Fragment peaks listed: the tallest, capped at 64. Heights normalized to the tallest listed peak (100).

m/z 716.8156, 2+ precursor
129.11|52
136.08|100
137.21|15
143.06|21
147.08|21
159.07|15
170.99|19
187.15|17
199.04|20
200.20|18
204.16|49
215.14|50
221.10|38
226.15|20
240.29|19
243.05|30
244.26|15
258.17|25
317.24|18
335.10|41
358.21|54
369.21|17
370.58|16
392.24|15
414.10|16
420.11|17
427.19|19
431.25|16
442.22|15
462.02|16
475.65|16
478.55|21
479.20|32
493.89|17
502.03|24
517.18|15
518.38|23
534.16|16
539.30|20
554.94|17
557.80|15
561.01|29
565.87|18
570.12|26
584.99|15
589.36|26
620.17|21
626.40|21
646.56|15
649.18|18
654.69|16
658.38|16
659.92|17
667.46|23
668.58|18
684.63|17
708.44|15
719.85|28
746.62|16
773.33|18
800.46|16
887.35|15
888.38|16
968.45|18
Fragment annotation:
ion	m/z
y1	147.08
y2	204.16
y3	317.24
y5	518.38
y6	589.36
b2	221.10
b3	335.10
y1-H2O	129.11
y2-NH3	187.15
y7-H3PO4	658.38
y8-H3PO4	773.33
y4 or b4-NH3	431.25
y9-H3PO4 or a8	887.35
Potential peptides: {"YGNLNDS[Phospho]ASNIGK": 0.95}
Mods: phosphorylation on S7 | Formula: C56H90N17O25P | Monoisotopic mass: 1431.6031 Da | Matched intensity: 24% | Backbone bonds with an ion: 7 of 12 | Protein's organism: Saccharomyces cerevisiae | Residues the ladder does not order: Y1-G2, L4-S7, S9-N10

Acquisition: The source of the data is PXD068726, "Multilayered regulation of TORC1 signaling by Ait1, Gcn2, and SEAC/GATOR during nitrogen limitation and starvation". Organism: Saccharomyces cerevisiae. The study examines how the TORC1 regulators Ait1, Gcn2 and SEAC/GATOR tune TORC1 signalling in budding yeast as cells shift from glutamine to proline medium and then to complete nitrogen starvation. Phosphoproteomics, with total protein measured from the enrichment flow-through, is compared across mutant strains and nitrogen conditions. Proteins were subjected to digestion with trypsin. Data were collected on Orbitrap Fusion Lumos. Low-resolution MS/MS; allow 0.5 m/z on fragment masses.